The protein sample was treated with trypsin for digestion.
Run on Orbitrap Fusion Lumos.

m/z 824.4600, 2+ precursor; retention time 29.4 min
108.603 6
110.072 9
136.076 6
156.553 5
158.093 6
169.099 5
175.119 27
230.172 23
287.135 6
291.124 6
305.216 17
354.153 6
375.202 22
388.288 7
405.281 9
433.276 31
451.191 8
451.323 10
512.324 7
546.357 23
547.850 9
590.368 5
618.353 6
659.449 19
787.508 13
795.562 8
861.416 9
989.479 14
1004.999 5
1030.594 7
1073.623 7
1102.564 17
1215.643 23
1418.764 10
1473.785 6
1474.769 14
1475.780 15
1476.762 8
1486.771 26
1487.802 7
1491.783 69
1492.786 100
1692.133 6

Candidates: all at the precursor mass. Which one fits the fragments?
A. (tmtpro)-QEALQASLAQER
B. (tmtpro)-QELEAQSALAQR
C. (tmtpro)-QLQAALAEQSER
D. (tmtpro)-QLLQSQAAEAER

Selected: D, (tmtpro)-QLLQSQAAEAER.

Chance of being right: 0.99
Fragment assignments:
158.093	y1-NH3
175.119	y1
287.135	y2-NH3
305.216	cleaved tag
375.202	y3
405.281	a1
433.276	b1
546.357	b2
659.449	b3
787.508	b4
861.416	y8
989.479	y9
1073.623	b7
1102.564	y10
1215.643	y11
1473.785	b11